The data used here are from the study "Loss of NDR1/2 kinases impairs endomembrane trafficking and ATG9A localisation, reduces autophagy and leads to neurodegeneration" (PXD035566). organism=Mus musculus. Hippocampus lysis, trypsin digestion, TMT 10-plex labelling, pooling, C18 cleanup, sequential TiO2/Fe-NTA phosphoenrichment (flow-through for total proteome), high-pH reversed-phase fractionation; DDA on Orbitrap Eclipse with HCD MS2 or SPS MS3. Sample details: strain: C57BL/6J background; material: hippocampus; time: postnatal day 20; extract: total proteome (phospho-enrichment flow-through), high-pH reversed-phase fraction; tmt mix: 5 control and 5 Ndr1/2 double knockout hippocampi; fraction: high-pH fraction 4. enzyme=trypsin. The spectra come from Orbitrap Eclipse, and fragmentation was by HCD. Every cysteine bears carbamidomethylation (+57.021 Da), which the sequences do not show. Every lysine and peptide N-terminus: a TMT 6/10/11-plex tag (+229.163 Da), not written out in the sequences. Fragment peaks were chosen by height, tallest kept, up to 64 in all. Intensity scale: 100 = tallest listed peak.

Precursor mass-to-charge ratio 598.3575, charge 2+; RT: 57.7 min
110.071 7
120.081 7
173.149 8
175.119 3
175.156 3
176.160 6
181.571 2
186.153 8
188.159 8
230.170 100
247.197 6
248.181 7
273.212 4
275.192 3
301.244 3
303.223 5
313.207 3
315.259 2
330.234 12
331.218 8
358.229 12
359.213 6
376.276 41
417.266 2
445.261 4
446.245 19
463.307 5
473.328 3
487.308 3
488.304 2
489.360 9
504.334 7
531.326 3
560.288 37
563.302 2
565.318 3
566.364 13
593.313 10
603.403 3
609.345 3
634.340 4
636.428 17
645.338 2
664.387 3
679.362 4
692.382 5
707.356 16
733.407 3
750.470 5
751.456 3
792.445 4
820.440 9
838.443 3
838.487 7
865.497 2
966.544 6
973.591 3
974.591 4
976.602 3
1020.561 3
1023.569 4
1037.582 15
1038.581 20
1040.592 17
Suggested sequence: EFGAVSK
Match confidence: medium
Matched peaks:
110.071 7 unassigned
120.081 7 imm F
173.149 8 unassigned
175.119 3 unassigned
175.156 3 unassigned
176.160 6 unassigned
181.571 2 unassigned
186.153 8 unassigned
188.159 8 unassigned
230.170 100 tag ion
247.197 6 unassigned
248.181 7 unassigned
273.212 4 unassigned
275.192 3 unassigned
301.244 3 unassigned
303.223 5 unassigned
313.207 3 unassigned
315.259 2 unassigned
330.234 12 unassigned
331.218 8 a1
358.229 12 unassigned
359.213 6 b1
376.276 41 y1
417.266 2 unassigned
445.261 4 unassigned
446.245 19 unassigned
463.307 5 y2
473.328 3 unassigned
487.308 3 unassigned
488.304 2 unassigned
489.360 9 unassigned
504.334 7 unassigned
531.326 3 unassigned
560.288 37 unassigned
563.302 2 b3
565.318 3 unassigned
566.364 13 unassigned
593.313 10 unassigned
603.403 3 unassigned
609.345 3 unassigned
634.340 4 b4
636.428 17 unassigned
645.338 2 unassigned
664.387 3 unassigned
679.362 4 unassigned
692.382 5 unassigned
707.356 16 unassigned
733.407 3 b5
750.470 5 unassigned
751.456 3 unassigned
792.445 4 a6
820.440 9 b6
838.443 3 unassigned
838.487 7 unassigned
865.497 2 unassigned
966.544 6 unassigned
973.591 3 unassigned
974.591 4 unassigned
976.602 3 unassigned
1020.561 3 unassigned
1023.569 4 unassigned
1037.582 15 unassigned
1038.581 20 unassigned
1040.592 17 unassigned